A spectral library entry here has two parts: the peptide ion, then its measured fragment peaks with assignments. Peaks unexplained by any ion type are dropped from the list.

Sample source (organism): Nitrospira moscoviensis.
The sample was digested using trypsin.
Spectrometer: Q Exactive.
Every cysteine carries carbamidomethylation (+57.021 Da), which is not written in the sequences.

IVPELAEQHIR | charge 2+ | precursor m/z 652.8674
110.071 18 imm(H)
175.118 45 y1
185.164 100 a2
213.159 34 b2
288.202 17 y2
340.184 28 internal PEL
377.199 12 y6++
546.789 59 y9++
553.319 17 y4
682.355 27 y5
753.399 72 y6
866.474 87 y7
995.511 39 y8
1092.573 75 y9
Probability correct: 99%

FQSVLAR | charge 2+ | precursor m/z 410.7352
72.081 22 imm(V)
84.045 6 imm(Q-NH3)
86.097 33 imm(L/I)
101.071 4 imm(Q)
112.087 7 imm(R-NH3)
120.080 100 imm(F)
158.092 6 y1-NH3
159.113 7 internal SV-CO
175.118 23 y1
187.107 6 internal SV
229.128 5 y2-NH3
246.156 4 y2
259.106 6 b2-NH3
276.133 7 b2
328.197 7 y6-H2O++
342.212 4 y3-NH3
359.238 8 y3
401.730 6 precursor-H2O++
458.306 4 y4
545.338 32 y5
656.368 6 y6-NH3
Probability correct: 99%

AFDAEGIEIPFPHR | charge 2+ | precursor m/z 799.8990
120.080 43 imm(F)
175.118 27 y1
187.070 20 internal DA
191.116 40 a2
334.137 49 b3
392.203 23 y3-NH3
409.230 28 y3
653.346 100 y5
895.474 34 y7
1065.586 61 y9
1194.625 25 y10
Probability correct: 99%